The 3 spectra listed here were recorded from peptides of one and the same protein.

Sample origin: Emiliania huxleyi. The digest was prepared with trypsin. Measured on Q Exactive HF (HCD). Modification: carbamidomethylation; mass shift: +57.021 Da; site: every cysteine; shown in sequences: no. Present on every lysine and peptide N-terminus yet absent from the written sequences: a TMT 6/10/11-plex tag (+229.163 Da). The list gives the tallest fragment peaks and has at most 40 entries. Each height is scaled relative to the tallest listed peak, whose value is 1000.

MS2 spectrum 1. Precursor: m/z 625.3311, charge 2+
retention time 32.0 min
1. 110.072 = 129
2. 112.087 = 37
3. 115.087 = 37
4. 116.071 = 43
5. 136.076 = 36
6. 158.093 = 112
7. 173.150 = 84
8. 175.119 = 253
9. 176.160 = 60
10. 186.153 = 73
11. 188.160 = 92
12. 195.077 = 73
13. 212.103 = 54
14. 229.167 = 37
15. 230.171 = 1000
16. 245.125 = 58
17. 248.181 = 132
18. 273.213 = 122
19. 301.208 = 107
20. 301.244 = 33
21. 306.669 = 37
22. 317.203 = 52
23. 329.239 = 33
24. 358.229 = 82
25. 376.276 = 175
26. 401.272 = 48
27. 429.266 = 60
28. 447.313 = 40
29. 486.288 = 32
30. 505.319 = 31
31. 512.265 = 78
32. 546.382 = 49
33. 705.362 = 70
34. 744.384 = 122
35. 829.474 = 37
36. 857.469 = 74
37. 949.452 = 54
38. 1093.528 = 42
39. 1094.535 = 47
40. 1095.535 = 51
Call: AGAGGSGGLMSR
Est. probability: 0.99
Competing matches: none close
Fragment assignments: 230.171 [tag ion]; 175.119 [y1]; 273.213 [a1]; 744.384 [b8]; 158.093 [y1-NH3]; 301.208 [b1]; 358.229 [b2]; 857.469 [b9]; 429.266 [b3]; 245.125 [y2-NH3]; 949.452 [y11]; 401.272 [a3]; 112.087 [imm R-NH3]; 829.474 [a9]; 486.288 [b4]

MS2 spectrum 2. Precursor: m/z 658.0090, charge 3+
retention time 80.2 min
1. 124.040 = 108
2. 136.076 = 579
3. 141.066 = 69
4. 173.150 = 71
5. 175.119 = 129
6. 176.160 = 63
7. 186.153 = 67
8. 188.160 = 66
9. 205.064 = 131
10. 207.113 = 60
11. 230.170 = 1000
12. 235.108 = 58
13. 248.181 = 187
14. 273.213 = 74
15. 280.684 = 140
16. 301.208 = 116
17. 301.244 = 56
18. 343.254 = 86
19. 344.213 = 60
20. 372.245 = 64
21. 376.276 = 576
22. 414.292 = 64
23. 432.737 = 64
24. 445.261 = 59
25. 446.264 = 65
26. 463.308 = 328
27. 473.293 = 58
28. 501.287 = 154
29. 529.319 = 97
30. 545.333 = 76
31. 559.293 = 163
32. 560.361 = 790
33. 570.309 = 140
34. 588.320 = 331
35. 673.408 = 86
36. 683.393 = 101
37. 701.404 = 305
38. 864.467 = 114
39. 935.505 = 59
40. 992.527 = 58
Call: AAESIYAGM(+15.99)GSEPSK
Est. probability: 0.99
Competing matches: none close
Fragment assignments: 230.170 [tag ion]; 560.361 [y3]; 136.076 [imm Y]; 376.276 [y1]; 588.320 [b4]; 463.308 [y2]; 701.404 [b5]; 501.287 [b3]; 280.684 [y3²⁺]; 570.309 [b4-H2O]; 205.064 [internal GM(+15.99)]; 301.208 [b1]; 864.467 [b6]; 683.393 [b5-H2O]; 673.408 [a5]; 273.213 [a1]; 372.245 [b2]; 207.113 [internal YA-CO]; 935.505 [b7]; 235.108 [internal YA]; 992.527 [b8]; 473.293 [a3]

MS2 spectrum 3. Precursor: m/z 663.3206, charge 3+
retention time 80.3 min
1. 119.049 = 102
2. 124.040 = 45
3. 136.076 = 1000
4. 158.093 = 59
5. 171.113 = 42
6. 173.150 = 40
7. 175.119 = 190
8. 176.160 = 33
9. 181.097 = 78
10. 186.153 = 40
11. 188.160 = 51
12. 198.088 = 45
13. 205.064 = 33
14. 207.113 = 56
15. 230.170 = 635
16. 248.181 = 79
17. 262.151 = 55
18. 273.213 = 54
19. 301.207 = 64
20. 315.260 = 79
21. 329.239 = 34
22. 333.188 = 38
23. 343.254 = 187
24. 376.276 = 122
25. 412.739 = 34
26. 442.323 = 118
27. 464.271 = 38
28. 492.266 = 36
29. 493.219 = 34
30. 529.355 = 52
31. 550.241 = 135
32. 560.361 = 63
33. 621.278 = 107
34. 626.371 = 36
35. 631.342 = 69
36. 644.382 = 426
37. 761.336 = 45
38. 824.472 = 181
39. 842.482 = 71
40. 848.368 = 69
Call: LVSDPTYASGM(+15.99)AGCASR
Est. probability: 0.99
Competing matches: none close
Fragment assignments: 136.076 [imm Y]; 230.170 [tag ion]; 644.382 [b4]; 175.119 [y1]; 343.254 [b1]; 824.472 [b6-H2O]; 550.241 [y5]; 442.323 [b2]; 621.278 [y6]; 315.260 [a1]; 842.482 [b6]; 848.368 [y9-CH4SO]; 158.093 [y1-NH3]; 262.151 [y2]; 529.355 [b3]; 761.336 [y8-CH4SO]; 333.188 [y3]; 626.371 [b4-H2O]; 493.219 [y4]; 205.064 [internal GM(+15.99)]

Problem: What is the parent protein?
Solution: Mitochondrial carrier protein (EMIHUDRAFT_437270, R1DV19).

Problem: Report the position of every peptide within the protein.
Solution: LVSDPTYASGMAGCASR (188-204), AAESIYAGMGSEPSK (240-254), AGAGGSGGLMSR (292-303).

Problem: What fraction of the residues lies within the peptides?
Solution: Sequence coverage: 44/360 residues, 12%.